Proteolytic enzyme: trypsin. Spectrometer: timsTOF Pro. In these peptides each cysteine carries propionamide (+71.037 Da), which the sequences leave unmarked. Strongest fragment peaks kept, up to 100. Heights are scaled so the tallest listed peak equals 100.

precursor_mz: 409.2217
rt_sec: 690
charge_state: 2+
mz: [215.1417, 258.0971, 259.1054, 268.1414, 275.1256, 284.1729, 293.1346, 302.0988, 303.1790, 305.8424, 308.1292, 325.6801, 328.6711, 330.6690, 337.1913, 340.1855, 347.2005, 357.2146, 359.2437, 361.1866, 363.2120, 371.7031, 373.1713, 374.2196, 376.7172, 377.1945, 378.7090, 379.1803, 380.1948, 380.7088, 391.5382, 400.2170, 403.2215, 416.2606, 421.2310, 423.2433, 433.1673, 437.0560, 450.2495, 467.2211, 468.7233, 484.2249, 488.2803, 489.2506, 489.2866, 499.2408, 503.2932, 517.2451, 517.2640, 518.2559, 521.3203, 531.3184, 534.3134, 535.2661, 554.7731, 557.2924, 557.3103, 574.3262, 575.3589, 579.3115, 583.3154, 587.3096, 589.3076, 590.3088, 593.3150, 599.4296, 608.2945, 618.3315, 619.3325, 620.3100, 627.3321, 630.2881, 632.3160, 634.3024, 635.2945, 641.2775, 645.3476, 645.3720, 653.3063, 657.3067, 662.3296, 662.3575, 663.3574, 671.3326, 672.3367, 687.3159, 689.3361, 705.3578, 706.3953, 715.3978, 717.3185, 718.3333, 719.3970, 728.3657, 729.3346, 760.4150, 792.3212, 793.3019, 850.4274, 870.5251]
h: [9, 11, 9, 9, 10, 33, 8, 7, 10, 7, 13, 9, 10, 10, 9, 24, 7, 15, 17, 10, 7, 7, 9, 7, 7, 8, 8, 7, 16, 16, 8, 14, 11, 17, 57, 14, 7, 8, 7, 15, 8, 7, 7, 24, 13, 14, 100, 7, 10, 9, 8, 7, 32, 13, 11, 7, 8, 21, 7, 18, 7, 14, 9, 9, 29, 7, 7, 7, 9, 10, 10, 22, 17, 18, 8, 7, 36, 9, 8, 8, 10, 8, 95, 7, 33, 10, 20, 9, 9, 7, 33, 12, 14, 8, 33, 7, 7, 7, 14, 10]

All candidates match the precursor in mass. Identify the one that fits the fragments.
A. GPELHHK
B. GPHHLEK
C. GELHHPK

GPELHHK, candidate A. b and y ions matched in the spectrum: 7 for A, 4 for B and 3 for C.

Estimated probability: 99%
Fragment matches: 284.1729 (y2) | 421.2310 (y3) | 534.3134 (y4) | 663.3574 (y5) | 760.4150 (y6) | 380.7088 (y6²⁺) | 671.3326 (b6) | 403.2215 (y3-H2O) | 645.3476 (y5-H2O) | 371.7031 (y6-H2O²⁺) | 653.3063 (b6-H2O) | 400.2170 (parent-H2O²⁺) | 340.1855 (internal-PEL) | 380.1948 (internal-ELH)